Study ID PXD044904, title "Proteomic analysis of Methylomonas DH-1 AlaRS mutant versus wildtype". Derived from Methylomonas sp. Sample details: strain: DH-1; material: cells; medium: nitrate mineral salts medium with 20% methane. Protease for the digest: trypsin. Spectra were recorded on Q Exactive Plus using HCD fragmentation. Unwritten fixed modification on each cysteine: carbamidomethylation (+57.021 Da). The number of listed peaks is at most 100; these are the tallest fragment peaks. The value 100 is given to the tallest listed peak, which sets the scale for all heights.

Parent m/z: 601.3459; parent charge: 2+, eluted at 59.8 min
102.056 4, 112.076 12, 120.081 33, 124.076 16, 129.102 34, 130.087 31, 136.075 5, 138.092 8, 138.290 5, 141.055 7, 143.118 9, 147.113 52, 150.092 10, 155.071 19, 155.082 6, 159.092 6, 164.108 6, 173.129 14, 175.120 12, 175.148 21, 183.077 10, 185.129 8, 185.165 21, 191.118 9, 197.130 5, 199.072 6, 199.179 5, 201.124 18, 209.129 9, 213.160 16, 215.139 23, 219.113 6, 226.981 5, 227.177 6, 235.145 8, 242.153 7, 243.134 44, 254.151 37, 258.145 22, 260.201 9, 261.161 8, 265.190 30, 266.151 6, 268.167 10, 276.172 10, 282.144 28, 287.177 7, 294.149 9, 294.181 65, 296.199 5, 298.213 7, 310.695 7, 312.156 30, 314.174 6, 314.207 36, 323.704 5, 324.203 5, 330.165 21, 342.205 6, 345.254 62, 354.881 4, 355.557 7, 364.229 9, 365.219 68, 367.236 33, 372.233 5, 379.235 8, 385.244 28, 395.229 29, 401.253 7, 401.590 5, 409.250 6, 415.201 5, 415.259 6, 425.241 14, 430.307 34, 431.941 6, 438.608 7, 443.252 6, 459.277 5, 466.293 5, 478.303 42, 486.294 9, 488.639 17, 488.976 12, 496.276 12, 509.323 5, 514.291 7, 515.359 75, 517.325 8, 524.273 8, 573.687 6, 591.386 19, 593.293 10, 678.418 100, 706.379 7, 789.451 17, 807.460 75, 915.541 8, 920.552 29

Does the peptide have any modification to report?
Yes. Modification(s): cyclisation to pyroglutamate on the N-terminus.

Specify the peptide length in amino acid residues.
11 amino acid residues.

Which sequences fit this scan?
[Gln->pyro-Glu]-QAVLESLLAFK
P(correct): 0.99
Could also be: n/a

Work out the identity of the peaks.
102.056 Imm-E, 120.081 Imm-F, 129.102 y1-H2O, 130.087 y1-NH3, 147.113 y1, 155.082 a2, 183.077 b2, 254.151 a3, 276.172 y2-H2O, 282.144 b3, 294.181 y2, 296.199 y5^2, 298.213 LLA internal, 312.156 LES-H2O internal, 314.207 SLL internal, 330.165 LES internal, 342.205 VLE internal, 365.219 y3, 367.236 a4, 385.244 SLLA internal, 395.229 b4, 443.252 LESL internal, 478.303 y4, 496.276 a5, 524.273 b5, 591.386 y5, 593.293 b6-H2O, 678.418 y6, 706.379 b7-H2O, 789.451 y7-H2O, 807.460 y7, 920.552 y8